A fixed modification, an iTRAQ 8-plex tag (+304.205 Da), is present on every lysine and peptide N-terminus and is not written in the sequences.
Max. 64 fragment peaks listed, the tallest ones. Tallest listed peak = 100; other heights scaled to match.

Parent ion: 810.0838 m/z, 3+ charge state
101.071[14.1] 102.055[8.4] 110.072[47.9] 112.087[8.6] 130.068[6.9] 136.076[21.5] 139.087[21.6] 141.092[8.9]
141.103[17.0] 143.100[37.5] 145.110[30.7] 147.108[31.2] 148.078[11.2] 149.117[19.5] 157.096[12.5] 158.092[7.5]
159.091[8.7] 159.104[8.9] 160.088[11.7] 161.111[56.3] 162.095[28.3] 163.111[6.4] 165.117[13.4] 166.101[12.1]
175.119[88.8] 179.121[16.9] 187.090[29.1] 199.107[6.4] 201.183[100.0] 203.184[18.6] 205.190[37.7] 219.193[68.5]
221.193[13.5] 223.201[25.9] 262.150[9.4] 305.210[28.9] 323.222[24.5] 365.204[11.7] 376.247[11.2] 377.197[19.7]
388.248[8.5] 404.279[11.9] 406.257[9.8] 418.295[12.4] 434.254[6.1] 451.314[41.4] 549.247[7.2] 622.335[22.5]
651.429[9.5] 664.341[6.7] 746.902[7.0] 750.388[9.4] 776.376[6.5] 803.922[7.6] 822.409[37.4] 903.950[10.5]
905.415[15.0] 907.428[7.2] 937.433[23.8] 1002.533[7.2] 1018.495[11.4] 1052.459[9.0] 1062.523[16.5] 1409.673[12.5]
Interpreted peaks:
175.119,y1
664.341,y6
822.409,y8
937.433,y9
1052.459,y10
1409.673,y13
903.950,y16++
406.257,b1
622.335,b3
750.388,b4
803.922,b11++
158.092,y1-NH3
1002.533,b6-NH3
101.071,immonium Q
102.055,immonium E
112.087,immonium R-NH3
305.210,cleaved tag
Best hit: TTDQLRPFLDDSAGGFVER (confident, 99%)
Modified residues: only the fixed ones
Chemical formula: C99[13C]7H166N29[15N]O35
Monoisotopic mass: 2427.2337 Da
Mass error: -1.7 ppm
Intensity explained: 24%
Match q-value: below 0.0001
Organism: Acanthochromis polyacanthus
Measured neutral mass: 2427.230 Da
Order not shown by the fragments: T2-D3, L5-R6, P7-L9, S12-A13, G14-E18

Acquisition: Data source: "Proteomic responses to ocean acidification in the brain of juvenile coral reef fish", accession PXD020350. Origin (species): Acanthochromis polyacanthus. Recorded for this sample: material: whole brain; time: juvenile, 5 weeks old; extract: protein, tryptic peptides, SCX fractionated; mixed channels: control and elevated CO2 (short-term, long-term, inter-generational) for sensitive and tolerant parental phenotypes. The digesting enzyme was trypsin. Which instrument? Q Exactive HF.